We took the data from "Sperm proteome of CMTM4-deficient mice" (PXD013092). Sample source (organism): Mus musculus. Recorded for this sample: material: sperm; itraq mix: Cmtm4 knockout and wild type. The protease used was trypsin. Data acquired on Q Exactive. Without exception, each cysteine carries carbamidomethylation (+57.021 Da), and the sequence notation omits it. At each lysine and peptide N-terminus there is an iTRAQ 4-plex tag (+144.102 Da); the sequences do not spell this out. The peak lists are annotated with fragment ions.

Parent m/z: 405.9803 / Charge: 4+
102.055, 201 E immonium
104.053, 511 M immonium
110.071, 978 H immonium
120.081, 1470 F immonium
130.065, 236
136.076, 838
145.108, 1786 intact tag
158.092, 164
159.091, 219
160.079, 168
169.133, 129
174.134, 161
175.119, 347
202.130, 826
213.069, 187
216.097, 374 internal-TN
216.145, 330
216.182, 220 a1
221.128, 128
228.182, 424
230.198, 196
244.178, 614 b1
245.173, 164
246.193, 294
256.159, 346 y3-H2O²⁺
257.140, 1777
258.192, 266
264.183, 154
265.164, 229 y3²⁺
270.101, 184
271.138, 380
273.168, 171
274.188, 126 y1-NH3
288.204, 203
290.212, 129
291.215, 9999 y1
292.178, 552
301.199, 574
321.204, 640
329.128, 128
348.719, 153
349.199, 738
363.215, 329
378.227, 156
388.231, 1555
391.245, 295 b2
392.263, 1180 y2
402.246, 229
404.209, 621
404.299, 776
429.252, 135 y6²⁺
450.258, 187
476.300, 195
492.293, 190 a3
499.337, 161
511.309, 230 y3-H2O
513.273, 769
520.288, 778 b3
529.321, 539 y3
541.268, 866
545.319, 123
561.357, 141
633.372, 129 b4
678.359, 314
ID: VFELMTNLHTK
Confidence: high
Formula: C68[13C]6H121N17[15N]2O19S | Calculated mass: 1619.8949 Da | Error: -1.7 ppm | Intensity explained: 54% | Bond coverage: 8 of 10 | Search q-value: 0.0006 | From protein: Proteasome activator complex subunit 1 (Psme1, P97371) | Position in protein: 156-166 | Species: Mus musculus | Residues whose order the peaks leave open: T6-L8